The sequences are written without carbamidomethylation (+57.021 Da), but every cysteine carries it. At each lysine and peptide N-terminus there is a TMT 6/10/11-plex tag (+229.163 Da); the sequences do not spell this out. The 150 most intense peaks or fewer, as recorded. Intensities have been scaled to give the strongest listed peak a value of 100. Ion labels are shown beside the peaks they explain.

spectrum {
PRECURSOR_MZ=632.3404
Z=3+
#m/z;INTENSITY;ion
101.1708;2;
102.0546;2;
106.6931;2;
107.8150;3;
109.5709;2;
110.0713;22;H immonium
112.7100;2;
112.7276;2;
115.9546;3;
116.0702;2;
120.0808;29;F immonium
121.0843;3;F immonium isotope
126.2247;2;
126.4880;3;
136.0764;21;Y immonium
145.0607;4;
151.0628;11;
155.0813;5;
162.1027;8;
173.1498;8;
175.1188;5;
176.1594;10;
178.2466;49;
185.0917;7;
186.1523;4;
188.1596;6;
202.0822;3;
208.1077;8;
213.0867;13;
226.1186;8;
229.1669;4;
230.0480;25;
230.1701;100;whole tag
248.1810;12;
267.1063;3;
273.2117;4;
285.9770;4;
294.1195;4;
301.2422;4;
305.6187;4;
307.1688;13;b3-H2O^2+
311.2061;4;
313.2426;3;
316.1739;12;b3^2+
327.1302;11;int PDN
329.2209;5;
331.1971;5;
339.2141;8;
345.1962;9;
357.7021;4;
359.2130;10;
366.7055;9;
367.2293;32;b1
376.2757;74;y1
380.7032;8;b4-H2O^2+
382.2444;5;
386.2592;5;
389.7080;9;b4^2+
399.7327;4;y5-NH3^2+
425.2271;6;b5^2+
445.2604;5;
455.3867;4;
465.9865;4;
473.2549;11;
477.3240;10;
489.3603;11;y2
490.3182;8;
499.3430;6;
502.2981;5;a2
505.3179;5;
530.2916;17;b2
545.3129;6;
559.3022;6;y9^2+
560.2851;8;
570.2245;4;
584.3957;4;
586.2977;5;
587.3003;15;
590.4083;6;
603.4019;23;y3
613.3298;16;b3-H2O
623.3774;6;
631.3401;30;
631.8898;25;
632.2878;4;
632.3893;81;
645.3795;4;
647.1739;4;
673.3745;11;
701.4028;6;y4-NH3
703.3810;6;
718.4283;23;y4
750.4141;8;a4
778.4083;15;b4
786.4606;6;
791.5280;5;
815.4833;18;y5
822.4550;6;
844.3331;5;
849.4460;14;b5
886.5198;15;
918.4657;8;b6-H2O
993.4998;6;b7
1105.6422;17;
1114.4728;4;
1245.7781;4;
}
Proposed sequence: HYTFASGSPDNIK (prob. 99%)
Molecular formula: C80[13C]8H133N19[15N]2O25; Calculated mass: 1893.9991 Da; Precursor error: +0.2 ppm; Bond coverage: 11 of 12; Protein: Pleiotropic regulator 1 (PLRG1, O43660); Location: 384-396; Measured neutral mass: 1893.999 Da

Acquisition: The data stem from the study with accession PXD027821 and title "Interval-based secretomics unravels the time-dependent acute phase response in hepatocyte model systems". Sampled organism(s): Homo sapiens. Conditions of this sample: material: secretome (cell culture supernatant). The proteins had been digested by trypsin. Mass spectrometer used: Q Exactive.